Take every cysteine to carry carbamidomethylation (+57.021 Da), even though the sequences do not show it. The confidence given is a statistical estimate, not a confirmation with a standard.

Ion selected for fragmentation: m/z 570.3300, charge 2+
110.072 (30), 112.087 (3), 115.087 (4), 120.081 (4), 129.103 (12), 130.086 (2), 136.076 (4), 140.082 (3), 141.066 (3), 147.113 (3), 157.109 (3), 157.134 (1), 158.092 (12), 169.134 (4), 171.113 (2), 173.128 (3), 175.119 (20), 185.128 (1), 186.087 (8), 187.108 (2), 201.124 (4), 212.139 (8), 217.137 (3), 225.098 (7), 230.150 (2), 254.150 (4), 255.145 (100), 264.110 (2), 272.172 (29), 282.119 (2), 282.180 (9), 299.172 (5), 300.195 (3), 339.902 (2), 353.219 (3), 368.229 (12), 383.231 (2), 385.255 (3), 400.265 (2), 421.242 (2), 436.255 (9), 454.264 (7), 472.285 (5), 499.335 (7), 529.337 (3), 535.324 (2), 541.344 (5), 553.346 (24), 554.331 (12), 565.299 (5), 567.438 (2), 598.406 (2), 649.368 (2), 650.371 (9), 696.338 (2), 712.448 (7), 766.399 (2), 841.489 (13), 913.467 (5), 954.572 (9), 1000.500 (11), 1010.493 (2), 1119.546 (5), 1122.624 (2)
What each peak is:
y1 175.119
y2 272.172
y3 400.265
y4 499.335
y5 598.406
y6 712.448
y7 841.489
y8 954.572
b2 186.087
b3 299.172
y1-H2O 157.109
y2-NH3 255.145
a2 158.092
internal AL-CO 157.134
internal AL 185.128
imm R-NH3 112.087
Proposed sequence: NALENVVKPR - almost certain, 99%
Formula: C49H86N16O15 | Calculated mass: 1138.6459 Da | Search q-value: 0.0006 | Protein match: V-type proton ATPase subunit D (LOC100824871, I1J2G8) | Species: Brachypodium distachyon | Observed mass: 1138.645 Da | Order taken from the database: N1-A2

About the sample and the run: Sample: Brachypodium distachyon. Experimental condition: material: leaf; health: healthy; extract: co-immunoprecipitation eluate, in-gel trypsin digest. Digestion was done with trypsin. MS/MS acquired on Q Exactive HF. Fragment m/z values are singly charged equivalents where a charge could be assigned, and as recorded otherwise.